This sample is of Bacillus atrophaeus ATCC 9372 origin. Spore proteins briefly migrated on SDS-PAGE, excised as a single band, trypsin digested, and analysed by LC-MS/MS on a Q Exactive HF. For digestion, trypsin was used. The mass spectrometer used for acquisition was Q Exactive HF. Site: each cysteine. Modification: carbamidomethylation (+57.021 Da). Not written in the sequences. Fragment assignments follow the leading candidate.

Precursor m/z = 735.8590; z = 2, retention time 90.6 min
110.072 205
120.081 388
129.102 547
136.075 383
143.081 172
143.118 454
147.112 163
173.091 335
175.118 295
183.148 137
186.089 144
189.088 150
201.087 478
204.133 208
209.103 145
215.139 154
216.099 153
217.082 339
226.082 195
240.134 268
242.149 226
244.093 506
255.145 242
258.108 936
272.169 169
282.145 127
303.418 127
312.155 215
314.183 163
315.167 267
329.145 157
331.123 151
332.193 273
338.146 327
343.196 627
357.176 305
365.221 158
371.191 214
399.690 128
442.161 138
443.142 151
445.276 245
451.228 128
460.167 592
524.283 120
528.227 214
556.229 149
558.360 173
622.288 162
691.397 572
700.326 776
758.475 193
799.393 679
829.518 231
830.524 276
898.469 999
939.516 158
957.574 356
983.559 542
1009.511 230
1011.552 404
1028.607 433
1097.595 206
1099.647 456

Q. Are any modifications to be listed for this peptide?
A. Nope.

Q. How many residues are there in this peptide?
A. Peptide length = 13 residues.

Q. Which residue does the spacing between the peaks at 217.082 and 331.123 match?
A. The two peaks differ by 114.041; this matches asparagine (N), residue mass 114.043.

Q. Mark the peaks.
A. y1 +K (147.112), y3 +FA (365.221), y6 +GYD (700.326), y7 +V (799.393), y8 +V (898.469), y9 +I (1011.552), b2 +SE (217.082), b3 +N (331.123), b4 +E (460.167), y1-H2O (129.102), b4-H2O (442.161), b4-NH3 (443.142), b5-NH3 (556.229), a2 (189.088), internal-NEI (357.176), imm F (120.081), imm Y (136.075)

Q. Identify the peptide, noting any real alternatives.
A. SENEIVVGYDFAK
Assignment confidence: 99%
Apparently also in the isolation window: AEGIAAQATVLIQKG (2+), giving b2 (201.087), y2 (204.133), b3 (258.108), y3 (332.193), b4 (371.191), y4 (445.276), y5 (558.360), y7 (758.475), y8 (829.518), y9 (957.574), y10 (1028.607), y11 (1099.647)